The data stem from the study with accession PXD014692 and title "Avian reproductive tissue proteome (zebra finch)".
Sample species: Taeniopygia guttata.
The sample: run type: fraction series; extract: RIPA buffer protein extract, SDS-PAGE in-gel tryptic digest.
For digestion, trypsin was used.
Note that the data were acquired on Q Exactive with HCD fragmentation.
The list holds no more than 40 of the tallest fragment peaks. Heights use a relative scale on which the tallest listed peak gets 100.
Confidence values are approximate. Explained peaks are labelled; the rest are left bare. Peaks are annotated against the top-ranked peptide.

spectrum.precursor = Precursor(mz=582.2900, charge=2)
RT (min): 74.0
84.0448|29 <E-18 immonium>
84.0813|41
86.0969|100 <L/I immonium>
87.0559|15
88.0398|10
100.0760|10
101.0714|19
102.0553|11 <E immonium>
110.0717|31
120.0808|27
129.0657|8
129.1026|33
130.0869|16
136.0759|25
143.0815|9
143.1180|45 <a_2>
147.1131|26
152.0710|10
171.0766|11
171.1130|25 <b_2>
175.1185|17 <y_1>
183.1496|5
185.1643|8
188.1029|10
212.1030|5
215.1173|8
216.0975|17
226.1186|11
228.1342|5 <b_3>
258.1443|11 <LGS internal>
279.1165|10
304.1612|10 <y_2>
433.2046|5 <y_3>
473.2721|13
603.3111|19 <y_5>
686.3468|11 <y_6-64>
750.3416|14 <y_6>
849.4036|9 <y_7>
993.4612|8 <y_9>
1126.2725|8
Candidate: GLGSVM(+15.99)AVEER (firm, 99%)
Formula: C47H82N14O18S | Precursor mass error: +0.2 ppm | Matched intensity: 45% | Bond coverage: 8 of 10 | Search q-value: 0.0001 | Species: Taeniopygia guttata | Neutral mass: 1162.565 Da | Order taken from the database: G1-L2, A7-V8